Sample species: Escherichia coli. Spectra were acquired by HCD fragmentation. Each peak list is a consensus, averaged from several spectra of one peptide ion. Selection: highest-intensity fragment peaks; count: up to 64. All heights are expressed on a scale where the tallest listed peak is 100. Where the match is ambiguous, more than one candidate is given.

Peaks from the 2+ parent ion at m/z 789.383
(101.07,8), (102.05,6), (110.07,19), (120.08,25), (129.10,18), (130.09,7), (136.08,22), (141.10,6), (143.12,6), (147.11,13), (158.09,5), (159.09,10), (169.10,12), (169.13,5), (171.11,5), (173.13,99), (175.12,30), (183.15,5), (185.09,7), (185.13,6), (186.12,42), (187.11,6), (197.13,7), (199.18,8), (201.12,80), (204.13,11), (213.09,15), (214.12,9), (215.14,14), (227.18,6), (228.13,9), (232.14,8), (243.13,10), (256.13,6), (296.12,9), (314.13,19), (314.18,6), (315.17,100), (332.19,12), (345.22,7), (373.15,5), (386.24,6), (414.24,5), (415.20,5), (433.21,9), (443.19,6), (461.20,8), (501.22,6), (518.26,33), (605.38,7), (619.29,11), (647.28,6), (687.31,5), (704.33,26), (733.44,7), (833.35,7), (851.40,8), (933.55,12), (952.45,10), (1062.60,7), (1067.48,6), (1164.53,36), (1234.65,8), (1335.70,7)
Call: SINVPDTFWGEQGK [99%]
Bond coverage: 11 of 13
Source protein: Acetyl-coenzyme A synthetase (acs, P27550)
Protein's organism: Escherichia coli
Fragment annotation: immonium Q (101.07); immonium E (102.05); immonium F (120.08); y1-H2O (129.10); y1-NH3 (130.09); y1 (147.11); immonium W (159.09); int(VP-CO) (169.13); a2 (173.13); int(PD-CO) (185.09); y2-H2O (186.12); y2-NH3 (187.11); int(VP) (197.13); b2 (201.12); y2 (204.13); int(PD) (213.09); int(NV) (214.12); int(IN) (228.13); int(PDT-H2O) (296.12); int(PDT) (314.13); y3-H2O (314.18); b3 (315.17); y3 (332.19); int(WGE) (373.15); a4 (386.24); b4 (414.24); int(PDTF) (461.20); y5 (518.26); int(PDTFW) (647.28); y6-NH3 (687.31); y6 (704.33); y7 (851.40); y8 (952.45); y9 (1067.48); y10 (1164.53)